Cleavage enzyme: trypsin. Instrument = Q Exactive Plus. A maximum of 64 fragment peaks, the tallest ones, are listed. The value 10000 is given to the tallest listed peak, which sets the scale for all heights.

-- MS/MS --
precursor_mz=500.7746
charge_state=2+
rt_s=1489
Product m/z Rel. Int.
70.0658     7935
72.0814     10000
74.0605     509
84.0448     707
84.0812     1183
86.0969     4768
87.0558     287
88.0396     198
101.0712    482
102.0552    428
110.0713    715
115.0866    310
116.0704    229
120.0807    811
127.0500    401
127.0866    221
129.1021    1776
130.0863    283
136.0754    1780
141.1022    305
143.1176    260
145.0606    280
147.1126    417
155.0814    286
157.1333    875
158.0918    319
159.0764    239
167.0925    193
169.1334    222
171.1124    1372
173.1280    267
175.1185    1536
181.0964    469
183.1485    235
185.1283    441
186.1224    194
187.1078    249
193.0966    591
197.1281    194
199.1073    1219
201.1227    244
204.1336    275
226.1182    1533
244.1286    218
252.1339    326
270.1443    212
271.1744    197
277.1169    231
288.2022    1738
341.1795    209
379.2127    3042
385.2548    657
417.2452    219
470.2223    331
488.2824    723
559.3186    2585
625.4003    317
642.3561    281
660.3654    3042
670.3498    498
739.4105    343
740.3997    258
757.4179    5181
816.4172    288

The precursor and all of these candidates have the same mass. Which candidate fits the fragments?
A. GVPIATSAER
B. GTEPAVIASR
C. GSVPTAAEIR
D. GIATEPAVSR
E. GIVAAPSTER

C
Per candidate, the matched b and y ions number 1 for A, 3 for B, 11 for C, 3 for D and 2 for E.

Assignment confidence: 99%
Annotation: [(175.1185, "y1 +R"), (288.2022, "y2 +I"), (417.2452, "y3 +E"), (488.2824, "y4 +A"), (559.3186, "y5 +A"), (660.3654, "y6 +T"), (757.4179, "y7 +P"), (379.2127, "y7 2+"), (145.0606, "b2 +GS"), (244.1286, "b3 +V"), (341.1795, "b4 +P"), (158.0918, "y1-NH3"), (271.1744, "y2-NH3"), (642.3561, "y6-H2O"), (739.4105, "y7-H2O"), (127.0500, "b2-H2O"), (226.1182, "b3-H2O"), (169.1334, "internal-VP-CO"), (171.1124, "internal-PT-CO"), (181.0964, "internal-PT-H2O"), (187.1078, "internal-SV"), (197.1281, "internal-VP"), (199.1073, "internal-PT"), (252.1339, "internal-PTA-H2O"), (270.1443, "internal-PTA"), (470.2223, "internal-PTAAE"), (70.0658, "P immonium"), (72.0814, "V immonium"), (74.0605, "T immonium"), (84.0448, "E-H2O immonium"), (86.0969, "L/I immonium"), (102.0552, "E immonium")]